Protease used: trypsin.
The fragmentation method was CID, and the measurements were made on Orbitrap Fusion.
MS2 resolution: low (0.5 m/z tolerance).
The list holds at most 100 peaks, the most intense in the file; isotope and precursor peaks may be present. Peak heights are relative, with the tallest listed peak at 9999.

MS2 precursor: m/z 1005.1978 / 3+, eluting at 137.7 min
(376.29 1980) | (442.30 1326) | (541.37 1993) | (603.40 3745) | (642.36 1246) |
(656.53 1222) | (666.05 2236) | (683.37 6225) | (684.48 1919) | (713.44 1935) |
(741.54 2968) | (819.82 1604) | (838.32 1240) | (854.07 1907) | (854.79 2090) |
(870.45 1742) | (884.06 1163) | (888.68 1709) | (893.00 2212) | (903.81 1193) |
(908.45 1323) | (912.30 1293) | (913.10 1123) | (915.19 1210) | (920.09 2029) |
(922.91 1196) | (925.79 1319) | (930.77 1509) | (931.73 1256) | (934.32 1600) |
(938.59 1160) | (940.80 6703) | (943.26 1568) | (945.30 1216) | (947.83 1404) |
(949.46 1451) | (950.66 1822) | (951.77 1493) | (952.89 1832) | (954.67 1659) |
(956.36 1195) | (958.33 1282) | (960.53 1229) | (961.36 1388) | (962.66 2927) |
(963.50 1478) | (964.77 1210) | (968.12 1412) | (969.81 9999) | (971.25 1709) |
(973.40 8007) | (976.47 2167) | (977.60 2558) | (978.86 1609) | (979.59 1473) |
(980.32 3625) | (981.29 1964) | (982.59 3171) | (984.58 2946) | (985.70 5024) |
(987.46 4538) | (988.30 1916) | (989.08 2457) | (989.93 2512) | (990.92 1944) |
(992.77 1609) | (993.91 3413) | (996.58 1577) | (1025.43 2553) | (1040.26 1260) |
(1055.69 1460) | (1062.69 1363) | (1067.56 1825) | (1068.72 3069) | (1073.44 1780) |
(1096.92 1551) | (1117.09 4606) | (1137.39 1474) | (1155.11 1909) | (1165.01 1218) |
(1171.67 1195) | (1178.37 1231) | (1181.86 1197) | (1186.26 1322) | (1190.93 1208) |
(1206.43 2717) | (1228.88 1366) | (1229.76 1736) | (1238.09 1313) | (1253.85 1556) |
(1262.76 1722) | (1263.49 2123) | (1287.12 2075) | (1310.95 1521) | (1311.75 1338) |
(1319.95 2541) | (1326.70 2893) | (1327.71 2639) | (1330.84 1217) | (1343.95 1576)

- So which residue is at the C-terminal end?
  K (lysine).

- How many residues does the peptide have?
  It has 22 residues.

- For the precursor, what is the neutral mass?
  Multiplying (m/z − 1.00728) by 3 gives a neutral mass of 3012.572 Da.

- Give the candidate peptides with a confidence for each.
  (+229.16)-VLVTVEEDDTIMEELVDNHGK(+42.01)K(+229.16)
Posterior probability: 0.99
Lower-ranked matches: none close

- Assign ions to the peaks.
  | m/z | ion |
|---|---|
| 376.29 | y1 |
| 442.30 | b2 |
| 541.37 | b3 |
| 603.40 | y3 |
| 642.36 | b4 |
| 741.54 | b5 |
| 893.00 | y13 2+ |
| 950.66 | y14 2+ |
| 969.81 | y6 |
| 973.40 | b15 2+ |
| 1068.72 | y7 |
| 1181.86 | y8 |
| 1206.43 | b19 2+ |
| 1229.76 | b9 |
| 1310.95 | y9 or b21-H2O 2+ |
| 1319.95 | b21 2+ |
| 1330.84 | b10 |